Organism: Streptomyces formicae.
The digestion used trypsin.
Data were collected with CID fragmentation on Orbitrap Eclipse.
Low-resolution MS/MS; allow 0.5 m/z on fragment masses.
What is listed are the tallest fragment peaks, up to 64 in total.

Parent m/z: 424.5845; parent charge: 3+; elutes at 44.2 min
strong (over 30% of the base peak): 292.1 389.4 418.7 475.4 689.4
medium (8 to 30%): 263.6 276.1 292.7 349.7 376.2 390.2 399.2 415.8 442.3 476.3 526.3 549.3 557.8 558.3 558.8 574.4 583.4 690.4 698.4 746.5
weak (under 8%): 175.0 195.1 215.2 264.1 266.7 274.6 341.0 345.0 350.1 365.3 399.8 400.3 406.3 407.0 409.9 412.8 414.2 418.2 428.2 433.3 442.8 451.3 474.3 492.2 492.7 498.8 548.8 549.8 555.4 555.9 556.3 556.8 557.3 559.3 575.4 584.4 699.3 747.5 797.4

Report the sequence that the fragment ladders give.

Precursor m/z 424.5845 at 3+ works out to 1270.732 Da neutral mass.

y series, read from the C-terminus, beginning at water plus a proton (19.018):
y2 276.1: +257.1 = a gap that could be A + W, or C(+57.02) + P, or E + Q, or R + T
y3 389.4: +113.3 = L/I
y4 526.3: +136.9 = H
y5 583.4: +57.1 = G
y6 698.4: +115.0 = D
y7 797.4: +99.0 = V
MH+ - last y ion: 474.3 = a gap that could be A + V, or G + L/I, after taking off the terminal +304.21

Reading the b ions from the N-terminus, with a proton (1.007) as the start:
b1 376.2: +375.2 = A with the terminal +304.21
b2 475.4: +99.2 = V
b3 574.4: +99.0 = V
b4 689.4: +115.0 = D
b5 746.5: +57.1 = G

That gives (tmtpro)-AVVDGHL{257.1}; these steps do not settle the rest. Read L as L or I.

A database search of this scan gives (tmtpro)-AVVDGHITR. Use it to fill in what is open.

The gap of 257.1 is TR, calculated 257.149.
Its calculated mass is 1270.732 Da, and the precursor gives 1270.732.

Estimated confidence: high
Peak assignments: y4++ 263.6; y2 276.1; y5++ 292.1; y6++ 349.7; b1 376.2; y3 389.4; y3 isotope 390.2; y7++ 399.2; precursor-H2O+++ 418.7; b6++ 442.3; b2 475.4; b2 isotope 476.3; b7++ 498.8; y4 526.3; b8++ 549.3; b3 574.4; b3 isotope 575.4; y5 583.4; y5 isotope 584.4; b4 689.4; b4 isotope 690.4; y6 698.4; y6 isotope 699.3; b5 746.5; b5 isotope 747.5; y7 797.4